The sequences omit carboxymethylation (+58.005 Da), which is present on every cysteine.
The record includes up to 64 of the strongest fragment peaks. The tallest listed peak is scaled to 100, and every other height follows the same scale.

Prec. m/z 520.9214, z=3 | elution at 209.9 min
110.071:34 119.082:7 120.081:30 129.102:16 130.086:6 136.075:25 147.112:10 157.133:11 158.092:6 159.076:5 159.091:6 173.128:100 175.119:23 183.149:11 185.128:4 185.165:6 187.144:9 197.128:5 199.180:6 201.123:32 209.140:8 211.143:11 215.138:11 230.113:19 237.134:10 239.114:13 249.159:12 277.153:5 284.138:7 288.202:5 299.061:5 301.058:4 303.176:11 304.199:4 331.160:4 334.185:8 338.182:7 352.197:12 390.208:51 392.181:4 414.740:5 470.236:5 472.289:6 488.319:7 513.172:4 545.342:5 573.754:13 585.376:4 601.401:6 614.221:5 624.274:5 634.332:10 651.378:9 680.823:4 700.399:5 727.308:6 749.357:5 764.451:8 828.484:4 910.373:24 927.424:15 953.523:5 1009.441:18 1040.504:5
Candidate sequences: {"SLITHVCDLMSGAR": "almost certain, 99%"}
Intensity explained: 61% | Bonds covered: 11 of 13 | Precursor neutral mass: 1559.742 Da
Peak identities: {"110.071": "H immonium", "158.092": "y1-NH3", "173.128": "a2", "175.119": "y1", "187.144": "internal IT-CO", "197.128": "internal IT-H2O", "201.123": "b2", "209.140": "internal HV-CO", "215.138": "internal IT", "237.134": "internal HV", "239.114": "internal TH", "303.176": "y3", "334.185": "internal ITH-H2O", "338.182": "internal THV", "352.197": "internal ITH", "390.208": "y4", "513.172": "internal HVCD", "573.754": "y10^2", "624.274": "y11^2", "634.332": "y6", "651.378": "b6", "680.823": "y12^2", "749.357": "y7", "910.373": "y8", "927.424": "b8", "1009.441": "y9", "1040.504": "b9"}

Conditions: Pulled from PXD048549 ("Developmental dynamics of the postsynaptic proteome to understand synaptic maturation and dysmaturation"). The study's record names Callithrix jacchus and Mus musculus. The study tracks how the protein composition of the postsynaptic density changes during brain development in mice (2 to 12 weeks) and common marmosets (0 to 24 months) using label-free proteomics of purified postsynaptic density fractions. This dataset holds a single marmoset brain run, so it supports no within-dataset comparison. Sample details: health: normal; time: adult; extract: postsynaptic density fraction. Digestion was done with trypsin. Setup: Q Exactive HF-X, HCD.